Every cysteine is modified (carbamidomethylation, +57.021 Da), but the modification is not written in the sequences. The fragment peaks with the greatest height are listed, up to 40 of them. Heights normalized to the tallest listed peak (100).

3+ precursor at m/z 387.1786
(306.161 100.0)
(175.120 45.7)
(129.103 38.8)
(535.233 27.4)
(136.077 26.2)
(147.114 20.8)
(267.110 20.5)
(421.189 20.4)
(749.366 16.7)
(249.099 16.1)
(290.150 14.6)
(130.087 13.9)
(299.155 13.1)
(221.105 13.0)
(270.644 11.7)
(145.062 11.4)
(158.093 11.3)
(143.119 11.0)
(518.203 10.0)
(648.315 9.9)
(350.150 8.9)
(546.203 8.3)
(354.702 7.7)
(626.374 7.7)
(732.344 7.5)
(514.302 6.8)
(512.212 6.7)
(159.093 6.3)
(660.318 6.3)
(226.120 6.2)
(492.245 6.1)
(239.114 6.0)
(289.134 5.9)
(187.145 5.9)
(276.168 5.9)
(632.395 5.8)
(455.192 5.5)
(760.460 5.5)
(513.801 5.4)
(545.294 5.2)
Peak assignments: 175.12 (y1+ +R); 306.16 (y2+ +M); 421.19 (y3+ +D); 535.23 (y4+ +N); 648.32 (y5+ +L); 749.37 (y6+ +T); 145.06 (b2+ +GS); 512.21 (b5+ +EHT); 158.09 (y1-NH3+); 289.13 (y2-NH3+); 518.20 (y4-NH3+); 732.34 (y6-NH3+); 221.11 (internal HT-H2O); 239.11 (internal HT); 249.10 (internal EH-H2O); 267.11 (internal EH); 455.19 (internal SEHT)
Top candidate: GSEHTLNDMR - 99%
Modified residues: none | Calculated mass: 1158.5088 Da | Precursor error: +4.5 ppm | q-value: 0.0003 | Source protein: Alpha-carbonic anhydrase domain-containing protein (101738069, A0A8R2AKQ6) | Neutral mass: 1158.514 Da

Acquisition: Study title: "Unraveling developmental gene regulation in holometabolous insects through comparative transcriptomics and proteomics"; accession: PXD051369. The sample under study is from Bombyx mori. Recorded for this sample: material: whole animal; time: egg, freshly laid (white); stage: egg. The protease used was trypsin. Peptides were fragmented with HCD and the spectra were recorded on Orbitrap Exploris 480.